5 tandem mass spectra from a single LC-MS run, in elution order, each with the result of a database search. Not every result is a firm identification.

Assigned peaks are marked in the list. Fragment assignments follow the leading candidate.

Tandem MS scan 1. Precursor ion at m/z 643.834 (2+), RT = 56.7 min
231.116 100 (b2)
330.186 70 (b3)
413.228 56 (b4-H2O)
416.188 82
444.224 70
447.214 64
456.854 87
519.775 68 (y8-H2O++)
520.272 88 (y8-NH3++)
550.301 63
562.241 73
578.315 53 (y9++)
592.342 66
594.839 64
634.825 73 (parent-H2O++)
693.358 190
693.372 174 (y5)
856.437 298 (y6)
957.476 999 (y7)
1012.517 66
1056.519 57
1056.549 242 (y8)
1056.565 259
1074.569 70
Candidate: MVVTYNQYIR
P(correct): 99%

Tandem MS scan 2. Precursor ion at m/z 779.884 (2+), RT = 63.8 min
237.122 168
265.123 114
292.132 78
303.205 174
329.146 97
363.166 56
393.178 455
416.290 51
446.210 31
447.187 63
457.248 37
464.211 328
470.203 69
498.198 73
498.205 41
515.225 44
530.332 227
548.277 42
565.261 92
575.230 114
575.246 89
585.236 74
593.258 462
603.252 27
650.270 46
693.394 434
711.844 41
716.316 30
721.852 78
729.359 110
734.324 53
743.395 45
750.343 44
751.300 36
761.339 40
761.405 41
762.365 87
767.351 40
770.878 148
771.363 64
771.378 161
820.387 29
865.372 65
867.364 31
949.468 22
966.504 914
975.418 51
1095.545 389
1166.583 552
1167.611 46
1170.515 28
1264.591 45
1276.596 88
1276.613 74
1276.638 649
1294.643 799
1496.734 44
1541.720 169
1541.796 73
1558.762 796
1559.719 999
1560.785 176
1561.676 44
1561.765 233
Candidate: no peptide assigned

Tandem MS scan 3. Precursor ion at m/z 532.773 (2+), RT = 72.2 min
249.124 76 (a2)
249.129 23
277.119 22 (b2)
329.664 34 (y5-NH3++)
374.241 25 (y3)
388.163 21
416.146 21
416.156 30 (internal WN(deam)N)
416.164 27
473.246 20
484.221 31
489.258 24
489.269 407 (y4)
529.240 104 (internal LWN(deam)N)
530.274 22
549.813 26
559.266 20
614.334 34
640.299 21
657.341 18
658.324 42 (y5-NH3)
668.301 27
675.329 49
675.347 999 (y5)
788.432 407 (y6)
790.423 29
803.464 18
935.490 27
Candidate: EFLWN(deam)NIK
P(correct): 95%

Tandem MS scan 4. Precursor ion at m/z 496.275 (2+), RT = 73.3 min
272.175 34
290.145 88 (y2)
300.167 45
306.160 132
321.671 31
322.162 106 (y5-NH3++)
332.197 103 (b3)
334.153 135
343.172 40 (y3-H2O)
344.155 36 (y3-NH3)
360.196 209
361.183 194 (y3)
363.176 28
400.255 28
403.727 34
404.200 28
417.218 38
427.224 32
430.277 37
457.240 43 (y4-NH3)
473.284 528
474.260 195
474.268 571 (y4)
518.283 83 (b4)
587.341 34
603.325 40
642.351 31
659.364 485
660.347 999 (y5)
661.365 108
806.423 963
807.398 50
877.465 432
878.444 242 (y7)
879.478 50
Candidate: LAFWIAN(deam)R
P(correct): 95%

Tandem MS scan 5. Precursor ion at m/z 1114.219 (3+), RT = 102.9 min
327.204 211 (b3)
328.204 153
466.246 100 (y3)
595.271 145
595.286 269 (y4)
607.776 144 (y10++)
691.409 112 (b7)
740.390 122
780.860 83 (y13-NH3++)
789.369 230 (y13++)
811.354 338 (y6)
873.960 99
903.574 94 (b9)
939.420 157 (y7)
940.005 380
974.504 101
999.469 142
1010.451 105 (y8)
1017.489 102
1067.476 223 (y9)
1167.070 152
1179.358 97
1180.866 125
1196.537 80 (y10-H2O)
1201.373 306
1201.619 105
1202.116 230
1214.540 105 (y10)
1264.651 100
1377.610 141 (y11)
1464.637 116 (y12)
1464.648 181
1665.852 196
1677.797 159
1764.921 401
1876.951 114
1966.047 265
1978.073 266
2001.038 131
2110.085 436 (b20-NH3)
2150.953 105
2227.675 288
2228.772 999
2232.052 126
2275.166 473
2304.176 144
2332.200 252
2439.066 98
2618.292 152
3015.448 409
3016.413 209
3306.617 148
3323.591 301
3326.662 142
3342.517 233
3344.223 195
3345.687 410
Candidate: NVIPPGIVIEFDNANAVLSYFGAQSEEYQR
P(correct): 90%

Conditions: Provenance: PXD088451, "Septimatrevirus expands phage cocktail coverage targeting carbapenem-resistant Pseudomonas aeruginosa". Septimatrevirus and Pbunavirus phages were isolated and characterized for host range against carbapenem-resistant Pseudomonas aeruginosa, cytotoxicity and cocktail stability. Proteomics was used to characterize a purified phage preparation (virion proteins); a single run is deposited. For digestion, trypsin was used. Mass spectrometer: timsTOF HT.